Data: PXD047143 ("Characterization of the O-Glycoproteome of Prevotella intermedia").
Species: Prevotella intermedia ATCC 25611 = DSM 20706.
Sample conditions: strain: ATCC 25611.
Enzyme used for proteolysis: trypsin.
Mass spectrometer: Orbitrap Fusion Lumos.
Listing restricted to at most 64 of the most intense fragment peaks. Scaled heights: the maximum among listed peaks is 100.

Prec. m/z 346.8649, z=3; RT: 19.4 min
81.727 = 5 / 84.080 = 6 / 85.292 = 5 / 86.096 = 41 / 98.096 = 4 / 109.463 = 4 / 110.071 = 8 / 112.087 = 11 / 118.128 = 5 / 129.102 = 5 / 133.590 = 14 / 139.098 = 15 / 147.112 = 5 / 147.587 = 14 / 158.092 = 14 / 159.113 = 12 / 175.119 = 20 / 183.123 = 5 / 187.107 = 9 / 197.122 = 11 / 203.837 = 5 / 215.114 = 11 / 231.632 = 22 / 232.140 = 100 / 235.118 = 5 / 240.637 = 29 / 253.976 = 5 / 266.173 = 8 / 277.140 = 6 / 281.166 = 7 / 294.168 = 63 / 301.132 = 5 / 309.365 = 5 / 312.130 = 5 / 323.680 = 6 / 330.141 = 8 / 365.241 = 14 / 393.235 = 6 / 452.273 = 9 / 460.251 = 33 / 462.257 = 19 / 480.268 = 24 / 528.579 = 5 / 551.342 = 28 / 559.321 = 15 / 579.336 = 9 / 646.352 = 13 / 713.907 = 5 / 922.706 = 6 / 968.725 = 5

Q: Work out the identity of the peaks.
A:
- 175.119: y1
- 232.140: y2
- 460.251: y4
- 559.321: y5
- 646.352: y6
- 323.680: y6++
- 294.168: b2
- 147.587: b2++
- 393.235: b3
- 197.122: b3++
- 480.268: b4
- 240.637: b4++
- 579.336: b5
- 158.092: y1-NH3
- 215.114: y2-NH3
- 330.141: y3-NH3
- 277.140: b2-NH3
- 462.257: b4-H2O
- 231.632: b4-H2O++
- 281.166: b5-H2O++
- 266.173: a2
- 365.241: a3
- 452.273: a4
- 551.342: a5
- 159.113: internal VS-CO
- 187.107: internal VS
- 86.096: L/I immonium
- 110.071: H immonium
- 112.087: R-NH3 immonium

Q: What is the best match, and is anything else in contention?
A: RHVSVIDGR (very high)

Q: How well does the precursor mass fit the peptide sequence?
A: That is an error of -0.1 ppm, since the calculated m/z is 346.8650.